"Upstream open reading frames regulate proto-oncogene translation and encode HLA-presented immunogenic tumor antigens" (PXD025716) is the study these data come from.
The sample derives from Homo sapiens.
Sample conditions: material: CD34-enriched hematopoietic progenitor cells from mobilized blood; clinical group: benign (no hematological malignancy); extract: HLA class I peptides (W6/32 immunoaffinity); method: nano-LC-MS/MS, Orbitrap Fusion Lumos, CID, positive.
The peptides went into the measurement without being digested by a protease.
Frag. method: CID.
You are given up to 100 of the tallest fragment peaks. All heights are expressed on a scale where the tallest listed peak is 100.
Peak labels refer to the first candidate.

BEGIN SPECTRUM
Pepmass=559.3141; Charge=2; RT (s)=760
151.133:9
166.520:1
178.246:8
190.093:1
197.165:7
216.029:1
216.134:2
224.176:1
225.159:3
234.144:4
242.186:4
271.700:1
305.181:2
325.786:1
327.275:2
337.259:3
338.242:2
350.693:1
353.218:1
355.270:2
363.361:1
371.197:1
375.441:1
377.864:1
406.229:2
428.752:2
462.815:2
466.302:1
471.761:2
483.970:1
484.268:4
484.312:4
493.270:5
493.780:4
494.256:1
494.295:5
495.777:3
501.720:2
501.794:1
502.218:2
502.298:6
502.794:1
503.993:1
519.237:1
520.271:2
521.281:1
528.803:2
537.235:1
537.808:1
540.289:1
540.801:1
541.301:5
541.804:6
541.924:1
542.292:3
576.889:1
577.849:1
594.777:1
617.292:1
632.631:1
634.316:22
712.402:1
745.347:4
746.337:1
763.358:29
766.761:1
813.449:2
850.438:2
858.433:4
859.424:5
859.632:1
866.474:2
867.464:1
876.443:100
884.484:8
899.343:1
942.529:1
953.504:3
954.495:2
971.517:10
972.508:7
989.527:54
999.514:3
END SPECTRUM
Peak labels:
m/z 216.13: y2-H2O
m/z 224.18: b2-H2O
m/z 225.16: b2-NH3
m/z 234.14: y2
m/z 242.19: b2
m/z 305.18: y3
m/z 327.28: a3
m/z 337.26: b3-H2O
m/z 338.24: b3-NH3
m/z 355.27: b3
m/z 406.23: y4
m/z 466.30: b4-H2O
m/z 484.31: b4
m/z 520.27: y5
m/z 617.29: y6-NH3
m/z 634.32: y6
m/z 712.40: b6
m/z 745.35: y7-H2O
m/z 746.34: y7-NH3
m/z 763.36: y7
m/z 813.45: b7
m/z 858.43: y8-H2O
m/z 859.42: y8-NH3
m/z 866.47: b8-H2O
m/z 867.46: b8-NH3
m/z 876.44: y8
m/z 884.48: b8
m/z 953.50: b9-H2O
m/z 954.50: b9-NH3
m/z 971.52: b9
m/z 972.51: y9-NH3
m/z 989.53: y9
Best hit: KIIENNTASK - very high, 99%
Mods: none | Molecular formula: C47H84N14O17 | Theoretical neutral mass: 1116.6139 Da | Mass error: -0.2 ppm | Intensity explained: 71% | Cleavages seen: 9 of 9 | Order not shown by the fragments: none